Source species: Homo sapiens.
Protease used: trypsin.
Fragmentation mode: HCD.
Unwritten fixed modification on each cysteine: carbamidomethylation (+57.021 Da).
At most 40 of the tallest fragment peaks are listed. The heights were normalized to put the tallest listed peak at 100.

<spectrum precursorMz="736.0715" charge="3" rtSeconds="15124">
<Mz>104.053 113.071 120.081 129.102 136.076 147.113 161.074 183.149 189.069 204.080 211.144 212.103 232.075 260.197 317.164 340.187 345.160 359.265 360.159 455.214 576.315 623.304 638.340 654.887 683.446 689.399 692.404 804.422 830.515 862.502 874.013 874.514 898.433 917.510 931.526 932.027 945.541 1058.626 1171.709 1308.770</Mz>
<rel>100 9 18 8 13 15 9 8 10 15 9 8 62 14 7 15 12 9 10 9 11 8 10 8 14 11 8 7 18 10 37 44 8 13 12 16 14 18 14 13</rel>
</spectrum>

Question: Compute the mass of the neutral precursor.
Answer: Result 2205.193 Da; calc: (m/z − 1.00728) × 3.

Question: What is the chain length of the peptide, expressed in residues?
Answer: Residue count: 19.

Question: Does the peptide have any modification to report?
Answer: The answer is yes: carbamylation on the N-terminus.

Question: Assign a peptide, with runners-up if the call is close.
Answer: [Carbamyl]-GMLDPLEVHLLDFPNIVIK - 99%

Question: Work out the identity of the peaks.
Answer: 104.053 immonium M | 120.081 immonium F | 129.102 y1-H2O | 147.113 y1 | 183.149 int PL-CO | 204.080 a2 | 211.144 int PL | 212.103 int PN | 232.075 b2 | 260.197 y2 | 317.164 a3 | 340.187 int PLE | 345.160 b3 | 359.265 y3 | 360.159 int MLD | 455.214 int DPLE | 576.315 int PLEVH | 654.887 y11++ | 683.446 y6 | 689.399 int PLEVHL | 830.515 y7 | 874.013 y15++ | 874.514 y15++ isotope | 898.433 b8 | 931.526 y16++ | 932.027 y16++ isotope | 945.541 y8 | 1058.626 y9 | 1171.709 y10 | 1308.770 y11

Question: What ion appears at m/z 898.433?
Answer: The peak at m/z 898.433 belongs to b8, i.e. the first 8 residues (GMLDPLEV), charge 1+.

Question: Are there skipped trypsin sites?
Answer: Count: 0.

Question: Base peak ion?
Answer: Assignment for m/z 104.053: immonium M, i.e. the immonium ion of methionine.

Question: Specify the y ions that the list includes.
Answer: y1, y2, y3, y6, y7, y8, y9, y10, y11, y15 and y16.